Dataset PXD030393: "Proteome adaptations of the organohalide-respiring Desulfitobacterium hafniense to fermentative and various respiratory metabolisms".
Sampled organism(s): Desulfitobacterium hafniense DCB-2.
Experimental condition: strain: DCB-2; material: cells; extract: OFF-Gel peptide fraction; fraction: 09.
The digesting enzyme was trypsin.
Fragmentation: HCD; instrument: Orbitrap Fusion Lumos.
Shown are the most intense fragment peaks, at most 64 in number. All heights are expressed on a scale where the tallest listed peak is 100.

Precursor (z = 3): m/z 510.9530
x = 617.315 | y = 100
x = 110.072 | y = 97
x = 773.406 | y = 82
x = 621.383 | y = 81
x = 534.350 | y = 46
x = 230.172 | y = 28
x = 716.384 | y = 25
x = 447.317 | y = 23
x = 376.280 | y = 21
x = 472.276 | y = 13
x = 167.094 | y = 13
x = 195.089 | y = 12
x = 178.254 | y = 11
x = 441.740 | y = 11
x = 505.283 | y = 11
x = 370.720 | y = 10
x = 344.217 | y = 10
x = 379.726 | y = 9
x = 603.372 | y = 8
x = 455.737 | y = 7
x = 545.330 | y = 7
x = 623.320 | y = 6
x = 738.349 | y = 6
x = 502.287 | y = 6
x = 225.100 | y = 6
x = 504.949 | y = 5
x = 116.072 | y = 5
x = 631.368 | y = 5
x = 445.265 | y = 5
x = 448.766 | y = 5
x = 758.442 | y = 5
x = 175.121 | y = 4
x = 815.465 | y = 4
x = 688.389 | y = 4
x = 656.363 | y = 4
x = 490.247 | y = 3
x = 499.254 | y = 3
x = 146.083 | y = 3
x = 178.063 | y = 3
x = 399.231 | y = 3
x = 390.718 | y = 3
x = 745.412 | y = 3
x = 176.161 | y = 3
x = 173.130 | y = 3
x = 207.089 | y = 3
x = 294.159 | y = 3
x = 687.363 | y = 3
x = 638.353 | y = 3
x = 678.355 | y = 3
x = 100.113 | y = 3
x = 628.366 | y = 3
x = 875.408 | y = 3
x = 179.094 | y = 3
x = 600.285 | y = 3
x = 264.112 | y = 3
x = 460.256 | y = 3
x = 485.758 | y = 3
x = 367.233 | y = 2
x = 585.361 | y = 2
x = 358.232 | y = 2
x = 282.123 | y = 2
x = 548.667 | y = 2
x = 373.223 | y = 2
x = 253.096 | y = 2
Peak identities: H immonium (110.072), internal GH-CO (167.094), internal GH (195.089), internal HS-H2O (207.089), internal HS (225.100), tag ion (230.172), internal GHS-H2O (264.112), internal GHS (282.123), internal VGH (294.159), b_1 (344.217), y_5-H2O^2+ (370.720), y_1 (376.280), y_5^2+ (379.726), y_6-H2O^2+ (399.231), b_2 (445.265), y_2 (447.317), y_7-H2O^2+ (448.766), b_7^2+ (455.737), b_8-H2O^2+ (490.247), b_8^2+ (499.254), b_3 (502.287), prec-H2O^3+ (504.949), y_3 (534.350), b_4-NH3 (600.285), y_4-H2O (603.372), b_4 (617.315), y_4 (621.383), a_5 (688.389), b_5 (716.384), a_6 (745.412), y_5 (758.442), b_6 (773.406), y_6 (815.465)
Leading candidate: [TMT6plex]-NTGN[Deamidated]VGHSSAK[TMT6plex], probability 99%
Modifications: a TMT 6/10/11-plex tag on the N-terminus, deamidation on N4 and a TMT 6/10/11-plex tag on K11
Molecular formula: C58[13C]8H109N17[15N]2O22
Bonds covered: 10 of 10
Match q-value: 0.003
From protein: Methyl-accepting chemotaxis sensory transducer (Dhaf_0686, B8FVW4)
Organism: Desulfitobacterium hafniense
Measured neutral mass: 1529.837 Da
Order not shown by the fragments: none